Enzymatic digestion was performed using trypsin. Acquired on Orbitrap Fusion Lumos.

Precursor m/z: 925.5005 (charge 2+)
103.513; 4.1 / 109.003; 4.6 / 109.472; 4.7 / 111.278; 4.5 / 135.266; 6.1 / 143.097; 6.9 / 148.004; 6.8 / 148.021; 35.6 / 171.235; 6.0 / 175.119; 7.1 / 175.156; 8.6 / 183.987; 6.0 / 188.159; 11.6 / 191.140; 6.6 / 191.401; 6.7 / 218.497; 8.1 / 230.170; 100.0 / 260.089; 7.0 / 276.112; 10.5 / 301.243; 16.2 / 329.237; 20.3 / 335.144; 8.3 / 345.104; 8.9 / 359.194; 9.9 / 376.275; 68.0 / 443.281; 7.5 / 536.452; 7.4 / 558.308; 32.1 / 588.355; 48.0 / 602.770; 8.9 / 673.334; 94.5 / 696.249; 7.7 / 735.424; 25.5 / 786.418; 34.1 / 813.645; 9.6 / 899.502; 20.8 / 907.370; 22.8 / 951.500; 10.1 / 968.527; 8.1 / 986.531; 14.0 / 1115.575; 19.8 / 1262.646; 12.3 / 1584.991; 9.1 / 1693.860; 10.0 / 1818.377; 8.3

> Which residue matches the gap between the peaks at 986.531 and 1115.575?
Gap 129.044: glutamate (E), residue mass 129.043.

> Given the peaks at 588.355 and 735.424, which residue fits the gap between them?
The step is 147.069; phenylalanine (F) has residue mass 147.068 and matches it.

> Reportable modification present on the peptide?
Yes, report a TMT 6/10/11-plex tag on the N-terminus and a TMT 6/10/11-plex tag on K12.

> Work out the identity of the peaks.
y(1) +K[TMT6plex] 376.275, y(3) +PD 588.355, y(4) +F 735.424, y(6) +SE 951.500, b(1) +[TMT6plex]-V 329.237, b(2) +N 443.281, b(3) +D 558.308, b(4) +D 673.334, b(5) +L 786.418, b(6) +I 899.502, b(7) +S 986.531, b(8) +E 1115.575, b(9) +F 1262.646, b(7)-H2O 968.527, a(1) 301.243, int(NDD) 345.104, tag ion 230.170

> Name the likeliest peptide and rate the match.
[TMT6plex]-VNDDLISEFPDK[TMT6plex]
Conf.: almost certain, 99%

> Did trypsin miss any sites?
It has none.

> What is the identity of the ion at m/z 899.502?
The ion observed at m/z 899.502 is b(6). It represents the first 6 residues (VNDDLI), charge 1+.

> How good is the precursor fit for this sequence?
The mass error is -0.6 ppm, as the calculated m/z is 925.5010.